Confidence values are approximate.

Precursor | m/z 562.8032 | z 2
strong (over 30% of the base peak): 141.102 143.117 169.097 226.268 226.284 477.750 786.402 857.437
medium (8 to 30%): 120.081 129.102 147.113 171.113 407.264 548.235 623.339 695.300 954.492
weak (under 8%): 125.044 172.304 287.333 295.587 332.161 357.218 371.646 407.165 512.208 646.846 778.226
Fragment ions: 147.11 -> y1+, 407.26 -> y3+, 623.34 -> y5+, 786.40 -> y6+, 857.44 -> y7+, 954.49 -> y8+, 477.75 -> y8++, 171.11 -> b2+, 129.10 -> y1-H2O+, 143.12 -> a2+, 141.10 -> int PA-CO, 169.10 -> int PA, 332.16 -> int PAY, 548.24 -> int PAYTD, 695.30 -> int PAYTDF, 120.08 -> F immonium
Rank 1: AVPAYTDFIK, probability 0.99
Molecular formula: C54H81N11O15; Monoisotopic mass: 1123.5914 Da; Cleavages seen: 6 of 9; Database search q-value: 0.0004; Measured neutral mass: 1123.592 Da; Residues whose order the peaks leave open: A1-V2, T6-D7, F8-I9

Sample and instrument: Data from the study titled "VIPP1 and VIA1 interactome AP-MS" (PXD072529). The study's record names Synechocystis sp. PCC 6803 and Chlamydomonas reinhardtii. Sample conditions: extract: co-immunoprecipitation eluate, in-gel trypsin digest. Protease: trypsin. Fragmented by HCD.